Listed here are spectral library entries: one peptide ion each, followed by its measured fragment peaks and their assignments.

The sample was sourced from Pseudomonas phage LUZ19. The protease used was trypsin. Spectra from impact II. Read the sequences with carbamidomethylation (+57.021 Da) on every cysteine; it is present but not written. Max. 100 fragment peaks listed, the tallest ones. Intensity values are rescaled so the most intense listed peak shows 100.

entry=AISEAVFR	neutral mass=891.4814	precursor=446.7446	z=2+
157.130 | 6% [a2]
175.115 | 3% [y1]
185.124 | 4% [b2]
189.085 | 2%
217.078 | 4%
254.144 | 1%
272.157 | 2% [b3]
288.115 | 8% [int SEA]
305.158 | 7% [y2-NH3]
322.185 | 4% [y2]
359.188 | 2%
387.184 | 2% [int SEAV]
404.227 | 2% [y3-NH3]
421.252 | 5% [y3]
475.265 | 1% [y4-NH3]
492.290 | 22% [y4]
520.233 | 1%
603.317 | 2% [y5-H2O]
621.332 | 12% [y5]
690.349 | 4% [y6-H2O]
708.364 | 100% [y6]
718.349 | 2%
821.447 | 1% [y7]
Certainty: almost certain, 99%

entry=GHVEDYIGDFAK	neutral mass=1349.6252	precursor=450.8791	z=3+
175.113 | 15%
183.107 | 8%
195.083 | 19% [b2]
201.135 | 21%
217.079 | 17%
218.145 | 24% [y2]
229.128 | 25%
234.102 | 16%
238.107 | 15%
247.136 | 8%
257.124 | 55%
271.170 | 11%
273.131 | 15%
273.159 | 9%
284.100 | 8%
284.135 | 14%
285.131 | 21%
288.198 | 10%
294.152 | 20% [b3]
298.199 | 16%
301.125 | 23%
313.127 | 10%
320.121 | 33%
321.669 | 34%
328.638 | 13%
335.668 | 54%
353.154 | 22%
354.142 | 12%
355.164 | 8%
363.191 | 23%
365.215 | 27% [y3]
370.209 | 55%
371.164 | 32%
373.163 | 8%
377.188 | 9%
381.130 | 8%
381.159 | 30%
386.194 | 29%
391.188 | 25%
395.196 | 18%
399.173 | 32%
400.193 | 10%
403.168 | 10%
411.180 | 11%
414.204 | 10%
421.176 | 8%
422.503 | 9%
422.866 | 10%
423.198 | 14% [b4]
429.207 | 8%
430.836 | 8%
431.670 | 12%
432.203 | 23%
434.700 | 15%
436.170 | 21%
436.836 | 13%
437.170 | 25%
442.275 | 11%
443.213 | 20%
443.710 | 29%
453.738 | 35%
470.250 | 11%
480.239 | 8% [y4]
491.782 | 10%
499.244 | 16%
510.237 | 8%
516.217 | 19%
520.233 | 31% [y5-NH3]
527.268 | 9%
530.305 | 8%
533.273 | 20%
534.227 | 19%
537.263 | 100% [y5]
538.221 | 50% [b5]
543.306 | 9%
545.286 | 14%
547.276 | 18%
567.263 | 18%
573.277 | 29%
584.769 | 8%
585.268 | 10%
607.270 | 10%
625.307 | 9%
630.301 | 13%
631.267 | 9%
642.330 | 14%
646.323 | 8%
647.316 | 11% [y11++]
649.278 | 19%
656.314 | 9%
660.364 | 27%
670.329 | 9%
673.292 | 24% [a6]
674.328 | 17%
683.282 | 9% [b6-H2O]
701.285 | 31% [b6]
708.359 | 25%
720.311 | 13%
788.368 | 39%
806.379 | 35%
Certainty: almost certain, 99%

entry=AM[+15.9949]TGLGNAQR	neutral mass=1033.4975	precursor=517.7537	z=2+
155.078 | 2%
175.116 | 3% [y1]
202.050 | 11%
219.075 | 13%
228.130 | 1%
242.107 | 1%
249.086 | 3%
254.146 | 1%
256.126 | 4% [b3-CH4SO]
269.121 | 2%
274.119 | 2%
278.110 | 1%
282.142 | 1%
286.144 | 3%
290.076 | 1%
296.117 | 2%
302.114 | 2% [b3-H2O]
303.175 | 3% [y2]
313.145 | 2%
316.091 | 3%
320.125 | 5% [b3]
323.167 | 1%
329.684 | 2% [y6++]
333.120 | 1%
357.185 | 3% [y3-NH3]
359.135 | 3% [b4-H2O]
374.212 | 7% [y3]
377.145 | 4% [b4]
391.198 | 2%
399.711 | 8% [y8-H2O++]
408.719 | 1% [y8++]
413.212 | 1%
413.711 | 1%
426.194 | 1%
427.218 | 2%
432.713 | 2%
441.231 | 11%
444.222 | 2%
448.226 | 1%
450.236 | 2% [y9-CH4SO++]
455.223 | 3%
459.229 | 1%
462.236 | 3% [a5]
464.234 | 2%
464.715 | 2%
468.235 | 2%
471.224 | 3% [y4-NH3]
473.229 | 10% [y9-H2O++]
476.748 | 14%
482.237 | 2% [y9++]
485.755 | 17% [parent-CH4SO++]
488.255 | 7% [y4]
490.232 | 1% [b5]
497.234 | 1%
508.748 | 3% [parent-H2O++]
528.248 | 3% [y5-NH3]
545.276 | 54% [y5]
556.246 | 1%
624.304 | 1%
630.356 | 1%
642.329 | 1%
658.360 | 21% [y6]
698.357 | 3% [y7-NH3]
715.382 | 54% [y7]
741.370 | 2%
759.396 | 2%
772.404 | 6%
781.389 | 1%
798.415 | 11% [y8-H2O]
807.345 | 2%
816.430 | 100% [y8]
823.392 | 2%
826.414 | 4%
Certainty: almost certain, 99%